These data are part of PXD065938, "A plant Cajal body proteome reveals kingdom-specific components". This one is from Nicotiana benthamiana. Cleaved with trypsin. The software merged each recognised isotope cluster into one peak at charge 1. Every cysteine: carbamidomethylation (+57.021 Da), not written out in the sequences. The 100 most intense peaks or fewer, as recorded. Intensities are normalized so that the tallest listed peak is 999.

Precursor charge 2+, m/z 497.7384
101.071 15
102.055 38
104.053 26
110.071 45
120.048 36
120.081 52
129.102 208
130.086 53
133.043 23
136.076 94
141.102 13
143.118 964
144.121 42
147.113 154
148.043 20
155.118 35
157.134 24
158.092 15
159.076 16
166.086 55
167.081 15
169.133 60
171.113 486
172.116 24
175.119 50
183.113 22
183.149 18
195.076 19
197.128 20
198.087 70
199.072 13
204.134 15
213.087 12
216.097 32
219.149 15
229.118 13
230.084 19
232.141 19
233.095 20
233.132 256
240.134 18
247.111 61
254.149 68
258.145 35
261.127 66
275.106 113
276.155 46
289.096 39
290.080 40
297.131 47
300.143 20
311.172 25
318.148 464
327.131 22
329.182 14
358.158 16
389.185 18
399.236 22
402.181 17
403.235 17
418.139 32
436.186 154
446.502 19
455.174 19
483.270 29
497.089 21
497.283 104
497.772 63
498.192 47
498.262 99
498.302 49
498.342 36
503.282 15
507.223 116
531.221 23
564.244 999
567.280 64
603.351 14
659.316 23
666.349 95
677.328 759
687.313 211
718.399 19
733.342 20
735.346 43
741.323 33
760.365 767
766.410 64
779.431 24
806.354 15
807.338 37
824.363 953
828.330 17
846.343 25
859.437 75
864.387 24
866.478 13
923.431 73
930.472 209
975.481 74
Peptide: AVM[Oxidation]IGACEK
Chance of being right: 99%
Chemical formula: C40H71N11O14S2; Theoretical neutral mass: 993.4623 Da; Explained intensity: 73%; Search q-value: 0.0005; Precursor neutral mass: 993.462 Da
Interpreted peaks: 102.06 -> immonium E; 104.05 -> immonium M; 129.10 -> y1-H2O; 130.09 -> y1-NH3; 133.04 -> immonium C(cam); 143.12 -> a2; 144.12 -> a2 13C; 147.11 -> y1; 171.11 -> b2; 172.12 -> b2 13C; 233.13 -> M[Oxidation]I-CO internal; 247.11 -> VM[Oxidation] internal; 254.15 -> b3-CH4SO; 258.15 -> y2-H2O; 261.13 -> M[Oxidation]I internal; 276.16 -> y2; 289.10 -> GAC internal; 290.08 -> CE internal; 318.15 -> b3; 389.19 -> M[Oxidation]IGA internal; 402.18 -> IGAC internal; 418.14 -> GACE internal; 436.19 -> y3; 507.22 -> y4; 564.24 -> y5; 659.32 -> y6-H2O; 677.33 -> y6; 760.37 -> y7-CH4SO; 806.35 -> y7-H2O; 807.34 -> y7-NH3; 824.36 -> y7; 859.44 -> y8-CH4SO; 923.43 -> y8